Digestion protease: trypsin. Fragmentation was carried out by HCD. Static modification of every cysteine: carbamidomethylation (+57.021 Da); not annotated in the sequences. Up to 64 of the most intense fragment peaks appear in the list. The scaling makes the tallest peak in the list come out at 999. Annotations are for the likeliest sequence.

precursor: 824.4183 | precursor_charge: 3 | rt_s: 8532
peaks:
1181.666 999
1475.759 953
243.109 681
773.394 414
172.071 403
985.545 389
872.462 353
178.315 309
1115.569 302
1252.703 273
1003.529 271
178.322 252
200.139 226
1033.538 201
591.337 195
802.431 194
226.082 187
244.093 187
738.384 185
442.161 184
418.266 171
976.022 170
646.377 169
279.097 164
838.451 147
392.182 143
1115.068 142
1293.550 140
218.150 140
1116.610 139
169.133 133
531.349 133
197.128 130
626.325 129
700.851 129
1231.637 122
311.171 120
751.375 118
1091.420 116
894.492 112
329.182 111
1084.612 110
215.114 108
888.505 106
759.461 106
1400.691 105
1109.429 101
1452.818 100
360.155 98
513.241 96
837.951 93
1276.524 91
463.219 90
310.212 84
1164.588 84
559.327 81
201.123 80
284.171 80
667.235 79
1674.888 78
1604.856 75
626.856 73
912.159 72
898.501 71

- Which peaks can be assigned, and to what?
  m/z 218.150: y2 +AK
m/z 418.266: y4 +TV
m/z 531.349: y5 +I
m/z 646.377: y6 +D
m/z 759.461: y7 +L
m/z 888.505: y8 +E
m/z 1003.529: y9 +D
m/z 1116.610: y10 +I
m/z 1231.637: y11 +D
m/z 1475.759: y13 +PF
m/z 738.384: y13^2+
m/z 802.431: y14^2+ +K
m/z 1674.888: y15 +A
m/z 837.951: y15^2+
m/z 894.492: y16^2+ +I
m/z 976.022: y17^2+ +Y
m/z 1033.538: y18^2+ +D
m/z 1115.068: y19^2+ +Y
m/z 172.071: b2 +NG
m/z 243.109: b3 +A
m/z 200.139: y2-H2O
m/z 201.123: y2-NH3
m/z 226.082: b3-NH3
m/z 667.235: b6-NH3
m/z 215.114: a3
m/z 279.097: YD internal
m/z 360.155: PFD internal
m/z 392.182: DYI internal
m/z 442.161: YDY internal
m/z 463.219: DYIA internal
m/z 838.451: y15^2+ 13C
m/z 1115.569: y19^2+ 13C

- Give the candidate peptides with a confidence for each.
  NGAYDYIAKPFDIDELDITVAK (99%)
Likely co-fragmented peptide: ADGLYNNNCSLAPVLVFLNDHK (3+, m/z 825.41): b3 244.093, y2 284.171, y4 513.241, y5 626.325, y6 773.394, y7 872.462, y8 985.545, y9 1084.612, b10 1109.429, y10 1181.666, y11 1252.703, b12 1293.550, y13 1452.818